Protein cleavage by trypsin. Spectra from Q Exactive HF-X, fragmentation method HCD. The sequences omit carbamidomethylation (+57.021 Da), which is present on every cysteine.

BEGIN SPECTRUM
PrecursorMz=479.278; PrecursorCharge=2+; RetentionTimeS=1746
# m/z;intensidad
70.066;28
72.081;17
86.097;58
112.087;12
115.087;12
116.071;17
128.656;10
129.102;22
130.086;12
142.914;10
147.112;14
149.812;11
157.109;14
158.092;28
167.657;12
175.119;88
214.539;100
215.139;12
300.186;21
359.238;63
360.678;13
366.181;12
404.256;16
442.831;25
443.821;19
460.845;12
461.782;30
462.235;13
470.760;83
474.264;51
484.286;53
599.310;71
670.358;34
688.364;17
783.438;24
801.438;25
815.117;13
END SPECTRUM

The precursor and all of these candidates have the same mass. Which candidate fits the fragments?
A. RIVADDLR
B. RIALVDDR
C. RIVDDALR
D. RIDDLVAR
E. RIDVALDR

Choice C (RIVDDALR). The b and y ions that match come to 5 for A, 4 for B, 9 for C, 4 for D and 6 for E.

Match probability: 0.99
Labelled peaks: 72.08: Imm-V, 86.10: Imm-L/I, 112.09: Imm-R-NH3, 157.11: y1-H2O, 158.09: y1-NH3, 175.12: y1, 359.24: y3, 470.76: p-NH3++, 474.26: y4, 484.29: b4, 599.31: b5, 670.36: b6, 688.36: y6, 783.44: b7, 801.44: y7